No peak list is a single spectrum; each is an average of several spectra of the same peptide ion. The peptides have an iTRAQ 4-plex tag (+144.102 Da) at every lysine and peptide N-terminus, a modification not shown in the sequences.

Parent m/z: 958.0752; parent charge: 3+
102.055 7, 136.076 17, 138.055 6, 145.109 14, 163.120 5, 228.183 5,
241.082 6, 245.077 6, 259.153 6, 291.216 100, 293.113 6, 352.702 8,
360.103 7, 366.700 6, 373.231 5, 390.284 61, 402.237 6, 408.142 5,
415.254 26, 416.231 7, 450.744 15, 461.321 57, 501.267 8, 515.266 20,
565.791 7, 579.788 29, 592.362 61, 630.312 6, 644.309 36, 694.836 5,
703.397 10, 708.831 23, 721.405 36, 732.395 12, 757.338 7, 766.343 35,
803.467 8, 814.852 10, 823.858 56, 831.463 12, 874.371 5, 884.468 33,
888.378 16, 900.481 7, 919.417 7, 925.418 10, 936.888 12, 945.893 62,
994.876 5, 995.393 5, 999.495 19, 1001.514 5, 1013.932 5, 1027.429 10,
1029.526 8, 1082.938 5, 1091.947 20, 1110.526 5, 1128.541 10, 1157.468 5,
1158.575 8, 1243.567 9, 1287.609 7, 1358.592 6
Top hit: NRPGYVS(ph)EEEEDDEDYEMAVK (confident)
Modified residues: phosphorylation on S7 | Elemental formula: C112[13C]6H179N28[15N]2O49PS | Share of listed intensity explained: 88% | Backbone bonds with an ion: 14 of 20 | Organism: Mus musculus | Stretches of unproven order: P3-Y5, S7-E11
Fragment annotation: {"102.055": "imm(E)", "136.076": "imm(Y)", "145.109": "cleaved tag", "245.077": "int ED", "259.153": "b1", "291.216": "y1", "293.113": "int YE", "360.103": "int EDD", "366.700": "b5²⁺", "390.284": "y2", "408.142": "int EDY", "415.254": "b2", "416.231": "b6²⁺", "450.744": "b7-H3PO4²⁺", "461.321": "y3", "515.266": "b8-H3PO4²⁺", "579.788": "b9-H3PO4²⁺", "592.362": "y4", "644.309": "b10-H3PO4²⁺", "703.397": "y5-H2O", "708.831": "b11-H3PO4²⁺", "721.405": "y5", "732.395": "b5", "766.343": "b12-H3PO4²⁺", "803.467": "a6", "823.858": "b13-H3PO4²⁺", "831.463": "b6", "884.468": "y6", "888.378": "b14-H3PO4²⁺", "900.481": "b7-H3PO4", "925.418": "prec-H3PO4³⁺", "945.893": "b15-H3PO4²⁺", "994.876": "b15²⁺", "995.393": "b15²⁺ isotope", "999.495": "y7", "1027.429": "b16-H3PO4²⁺", "1029.526": "b8-H3PO4", "1091.947": "b17-H3PO4²⁺", "1110.526": "y8-H2O", "1128.541": "y8", "1157.468": "b18-H3PO4²⁺", "1158.575": "b9-H3PO4", "1243.567": "y9", "1287.609": "b10-H3PO4", "1358.592": "y10"}

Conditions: Organism(s): Mus musculus. Ions fragmented via HCD.